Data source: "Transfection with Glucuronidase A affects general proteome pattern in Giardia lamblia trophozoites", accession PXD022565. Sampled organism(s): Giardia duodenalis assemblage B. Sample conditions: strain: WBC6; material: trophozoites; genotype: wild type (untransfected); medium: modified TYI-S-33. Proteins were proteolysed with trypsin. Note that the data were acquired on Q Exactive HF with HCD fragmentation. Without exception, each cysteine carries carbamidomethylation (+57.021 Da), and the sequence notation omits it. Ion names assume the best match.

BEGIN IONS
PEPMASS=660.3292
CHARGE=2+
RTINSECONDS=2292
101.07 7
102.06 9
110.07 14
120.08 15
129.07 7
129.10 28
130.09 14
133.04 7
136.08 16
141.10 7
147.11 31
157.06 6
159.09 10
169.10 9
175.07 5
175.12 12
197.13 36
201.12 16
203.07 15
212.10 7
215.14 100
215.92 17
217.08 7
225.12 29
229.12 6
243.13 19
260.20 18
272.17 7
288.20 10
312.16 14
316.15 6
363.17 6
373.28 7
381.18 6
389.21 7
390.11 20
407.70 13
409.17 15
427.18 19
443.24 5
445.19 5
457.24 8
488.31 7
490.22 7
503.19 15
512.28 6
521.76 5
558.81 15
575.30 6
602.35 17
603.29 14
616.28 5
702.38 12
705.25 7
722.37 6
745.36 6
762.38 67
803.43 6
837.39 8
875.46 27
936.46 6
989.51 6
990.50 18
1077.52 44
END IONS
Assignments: 215.14 -> a2, 762.38 -> y6, 1077.52 -> y9, 147.11 -> y1, 225.12 -> b2-H2O, 129.10 -> y1-H2O, 875.46 -> y7, 390.11 -> internal CND, 427.18 -> b4-H2O, 243.13 -> b2, 990.50 -> y8, 260.20 -> y2, 602.35 -> y5, 201.12 -> internal LS, 503.19 -> internal DICN, 203.07 -> internal SD, 130.09 -> y1-NH3, 312.16 -> b3-H2O, 102.06 -> a1, 133.04 -> imm C(cam), 373.28 -> y3, 488.31 -> y4, 745.36 -> y6-NH3, 316.15 -> internal LSD, 229.12 -> internal DI, 175.07 -> internal SD-CO, 445.19 -> b4
Call: ELSDICNDILK (0.99)
Mods: only the fixed ones; Elemental formula: C55H94N14O21S; Error: -0.0 ppm; Intensity explained: 61%; Protein: 14-3-3 protein (QR46_1908, A0A132NVK0); Organism: Giardia duodenalis